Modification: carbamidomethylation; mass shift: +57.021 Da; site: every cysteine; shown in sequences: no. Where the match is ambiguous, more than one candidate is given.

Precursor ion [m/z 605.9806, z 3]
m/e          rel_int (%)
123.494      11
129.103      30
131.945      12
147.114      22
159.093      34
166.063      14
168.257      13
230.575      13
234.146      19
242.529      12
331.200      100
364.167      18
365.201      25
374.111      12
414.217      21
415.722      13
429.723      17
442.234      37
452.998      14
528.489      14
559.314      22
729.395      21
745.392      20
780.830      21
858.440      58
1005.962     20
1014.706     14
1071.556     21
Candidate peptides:
- KLRTDDEVNWVEPSK (99%)
Mods: none | Molecular formula: C79H126N22O27 | Error: +2.0 ppm | Matched intensity: 66% | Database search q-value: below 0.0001 | Protein: Talin-1 isoform X1 (LOC113499982, A0A7E5W6Y1) | Location: 173-187 | Organism: Trichoplusia ni | Neutral mass: 1814.920 Da
Explained peaks:
* 147.114 = y1
* 234.146 = y2
* 331.200 = y3
* 559.314 = y5
* 745.392 = y6
* 729.395 = b6
* 365.201 = b6^2
* 858.440 = b7
* 429.723 = b7^2
* 1071.556 = b9
* 129.103 = y1-H2O
* 442.234 = y4-H2O
* 159.093 = immonium W

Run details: Biological source: Trichoplusia ni. Proteins were proteolysed with trypsin. Spectra from Orbitrap Exploris 480, fragmentation method HCD.